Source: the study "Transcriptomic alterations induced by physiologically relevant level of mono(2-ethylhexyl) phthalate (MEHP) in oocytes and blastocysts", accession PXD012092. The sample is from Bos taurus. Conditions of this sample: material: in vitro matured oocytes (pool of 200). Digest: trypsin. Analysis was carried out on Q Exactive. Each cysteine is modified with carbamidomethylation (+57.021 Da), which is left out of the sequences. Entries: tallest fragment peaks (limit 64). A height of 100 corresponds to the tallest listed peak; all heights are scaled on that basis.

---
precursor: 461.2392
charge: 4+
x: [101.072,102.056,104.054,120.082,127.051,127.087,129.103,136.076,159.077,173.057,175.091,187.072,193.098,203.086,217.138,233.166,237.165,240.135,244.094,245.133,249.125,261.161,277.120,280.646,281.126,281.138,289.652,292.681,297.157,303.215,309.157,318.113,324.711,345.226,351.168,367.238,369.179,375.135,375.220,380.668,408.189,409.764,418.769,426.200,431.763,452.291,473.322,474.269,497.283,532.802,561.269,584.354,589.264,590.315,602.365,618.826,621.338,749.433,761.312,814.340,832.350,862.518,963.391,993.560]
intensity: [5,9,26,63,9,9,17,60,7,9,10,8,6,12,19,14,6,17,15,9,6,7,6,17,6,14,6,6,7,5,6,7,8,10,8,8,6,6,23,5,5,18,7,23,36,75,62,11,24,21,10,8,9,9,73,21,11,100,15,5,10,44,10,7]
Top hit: QKEGYGDAMLFEGLRK (prob. 99%)
Molecular formula: C81H128N22O25S; Calculated monoisotopic mass: 1840.9142 Da; Intensity explained: 77%; Protein: Protein-arginine deiminase (PADI6, A0AAA9TGP5); Organism: Bos taurus; Residues the ladder does not order: Q1-Y5, G13-L14, R15-K16
Fragment matches: {"101.07": "a1", "102.06": "imm. E", "104.05": "imm. M", "120.08": "imm. F", "129.10": "y1-18", "136.08": "imm. Y", "159.08": "int. EG-28", "173.06": "int. GD", "175.09": "int. AM-28", "187.07": "int. EG", "203.09": "int. AM", "217.14": "int. ML-28", "233.17": "int. LF-28", "237.17": "y4^2+", "240.14": "b2-17", "244.09": "int. GDA", "245.13": "int. ML", "249.13": "int. FE-28", "261.16": "int. LF", "277.12": "int. FE", "292.68": "y5-18^2+", "303.22": "y2", "318.11": "int. DAM", "369.18": "b3-17", "375.14": "int. GDAM", "375.22": "y6^2+", "380.67": "b7-18^2+", "426.20": "b4-17", "431.76": "y7^2+", "473.32": "y4", "497.28": "y8^2+", "532.80": "y9^2+", "584.35": "y5-18", "589.26": "b5-17", "590.32": "y10^2+", "602.37": "y5", "618.83": "y11^2+", "749.43": "y6", "761.31": "b7-17", "832.35": "b8-17", "862.52": "y7", "963.39": "b9-17", "993.56": "y8"}